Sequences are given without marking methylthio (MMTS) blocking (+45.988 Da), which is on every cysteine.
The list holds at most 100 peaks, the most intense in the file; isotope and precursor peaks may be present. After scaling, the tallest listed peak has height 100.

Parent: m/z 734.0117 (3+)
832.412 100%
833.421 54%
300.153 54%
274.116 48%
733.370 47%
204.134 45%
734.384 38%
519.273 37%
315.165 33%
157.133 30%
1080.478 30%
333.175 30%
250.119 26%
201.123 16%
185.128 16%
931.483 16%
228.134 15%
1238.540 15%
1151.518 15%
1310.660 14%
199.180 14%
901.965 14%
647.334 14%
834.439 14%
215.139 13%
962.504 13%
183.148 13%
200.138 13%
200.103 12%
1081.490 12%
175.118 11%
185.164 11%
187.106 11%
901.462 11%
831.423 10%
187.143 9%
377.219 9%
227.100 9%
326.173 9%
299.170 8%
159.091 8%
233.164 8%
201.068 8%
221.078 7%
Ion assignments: [(204.134, "y2 +GK"), (333.175, "y3 +E"), (519.273, "y5 +SV"), (647.334, "y6 +Q"), (832.412, "y8 +GQ"), (931.483, "y9 +V"), (1080.478, "y10 +C"), (1151.518, "y11 +A"), (1238.540, "y12 +S"), (831.423, "b8"), (187.106, "y2-NH3"), (315.165, "y3-H2O"), (274.116, "b3-H2O"), (157.133, "int IA-CO"), (185.128, "int IA"), (200.103, "int AQ"), (200.138, "int IN-CO"), (228.134, "int IN"), (299.170, "int NIA"), (833.421, "y8 isotope"), (1081.490, "y10 isotope")]
What it could be:
- GSFINIAQMSACVGQQSVEGK [99%]
Mods: only the fixed ones
Molecular formula: C91H150N26O31S3
Calculated monoisotopic mass: 2199.0122 Da
Precursor mass error: +0.5 ppm
Intensity explained: 60%
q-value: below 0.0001
Residues the ladder does not order: G1-Q8, G14-Q15, S17-V18, G20-K21

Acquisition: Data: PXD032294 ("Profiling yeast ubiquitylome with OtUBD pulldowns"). The analysed material came from Saccharomyces cerevisiae. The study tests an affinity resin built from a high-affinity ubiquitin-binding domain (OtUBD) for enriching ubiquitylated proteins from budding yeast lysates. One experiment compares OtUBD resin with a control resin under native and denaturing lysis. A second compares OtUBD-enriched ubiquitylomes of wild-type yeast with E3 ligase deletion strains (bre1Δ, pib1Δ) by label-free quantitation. Experimental condition: material: whole cell lysate, affinity pulldown eluate; medium: YPD; time: mid-exponential phase. Digestion: trypsin. What were the spectra measured on? Q Exactive.